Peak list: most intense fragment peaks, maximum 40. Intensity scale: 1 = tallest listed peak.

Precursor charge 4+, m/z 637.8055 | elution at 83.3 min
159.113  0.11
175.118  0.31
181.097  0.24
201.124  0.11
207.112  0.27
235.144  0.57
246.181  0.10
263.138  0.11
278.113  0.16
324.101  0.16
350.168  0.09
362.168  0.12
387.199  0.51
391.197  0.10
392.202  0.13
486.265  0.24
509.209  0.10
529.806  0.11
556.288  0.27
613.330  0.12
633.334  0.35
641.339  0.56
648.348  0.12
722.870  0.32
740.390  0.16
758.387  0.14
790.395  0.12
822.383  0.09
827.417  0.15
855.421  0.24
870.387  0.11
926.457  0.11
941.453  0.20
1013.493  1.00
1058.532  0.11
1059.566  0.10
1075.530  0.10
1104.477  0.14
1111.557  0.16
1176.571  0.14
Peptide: YC(+57.02)GKPYTYAYGLGLNH(+57.02)FVPDR (confidence 90%)
Mods: carbamidomethylation on C2 and carbamidomethylation on H16 | Molecular formula: C118H166N30O32S | Matched intensity: 48% | Bonds covered: 13 of 20 | Source protein: Retinoid isomerohydrolase (RPE65, Q16518) | Protein positions: 426-446 | Protein's organism: Homo sapiens | Stretches of unproven order: Y1-C2, G3-K4, P5-T7, G11-L12, G13-L14, P19-D20
Fragment matches: y1 = 175.12; y3 = 387.20; y4 = 486.27; y5 = 633.33; y6 = 827.42; y7 = 941.45; y9 = 1111.56; y9^2+ = 556.29; y11^2+ = 641.34; y12^2+ = 722.87; y13^2+ = 758.39; b2 = 324.10; b4 = 509.21; b7 = 870.39; b9 = 1104.48; y18-18^2+ = 1075.53; int PYT = 362.17; int YGLG = 391.20

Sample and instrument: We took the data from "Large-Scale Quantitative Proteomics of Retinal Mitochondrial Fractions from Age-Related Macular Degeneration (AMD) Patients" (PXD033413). The sample derives from Homo sapiens. Sample details: material: retinal pigment epithelium, organelle-enriched fraction; clinical group: early AMD (Minnesota Grading System stage 2). Protein cleavage by trypsin. The spectra were recorded on Orbitrap Fusion Lumos.